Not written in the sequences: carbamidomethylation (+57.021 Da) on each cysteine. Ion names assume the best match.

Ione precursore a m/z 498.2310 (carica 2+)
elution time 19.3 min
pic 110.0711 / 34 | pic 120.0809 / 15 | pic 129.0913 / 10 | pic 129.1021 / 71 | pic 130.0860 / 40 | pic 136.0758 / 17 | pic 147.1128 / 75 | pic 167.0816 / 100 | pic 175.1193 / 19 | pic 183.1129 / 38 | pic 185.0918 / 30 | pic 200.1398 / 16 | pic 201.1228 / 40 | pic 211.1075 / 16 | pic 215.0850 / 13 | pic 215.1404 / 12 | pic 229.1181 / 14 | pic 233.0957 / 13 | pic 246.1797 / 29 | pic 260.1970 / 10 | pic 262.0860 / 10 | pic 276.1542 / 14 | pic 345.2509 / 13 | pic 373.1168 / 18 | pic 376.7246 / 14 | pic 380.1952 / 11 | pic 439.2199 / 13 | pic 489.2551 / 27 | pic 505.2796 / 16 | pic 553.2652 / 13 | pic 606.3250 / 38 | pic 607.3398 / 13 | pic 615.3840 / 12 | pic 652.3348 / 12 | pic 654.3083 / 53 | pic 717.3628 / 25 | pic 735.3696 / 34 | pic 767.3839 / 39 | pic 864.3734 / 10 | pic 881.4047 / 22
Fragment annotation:
147.11,y1 +K
246.18,y2 +V
345.25,y3 +V
505.28,y4 +C
606.33,y5 +T
735.37,y6 +E
129.10,y1-H2O
130.09,y1-NH3
717.36,y6-H2O
233.10,a2
Match: EMETCVVK - very strong
PTMs: only the fixed ones
Elemental formula: C40H70N10O15S2
Mass error: +1.1 ppm
Share of listed intensity explained: 35%
Bonds covered: 6 of 7
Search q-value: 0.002
Neutral mass: 994.447 Da
Stretches of unproven order: E1-M2

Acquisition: BioID proximity labelling in gametocytes, streptavidin enrichment of biotinylated proteins, then LC-MS/MS proteomics. Sample conditions: organism: Plasmodium falciparum. The proteins had been digested by trypsin. Fragmentation method: HCD.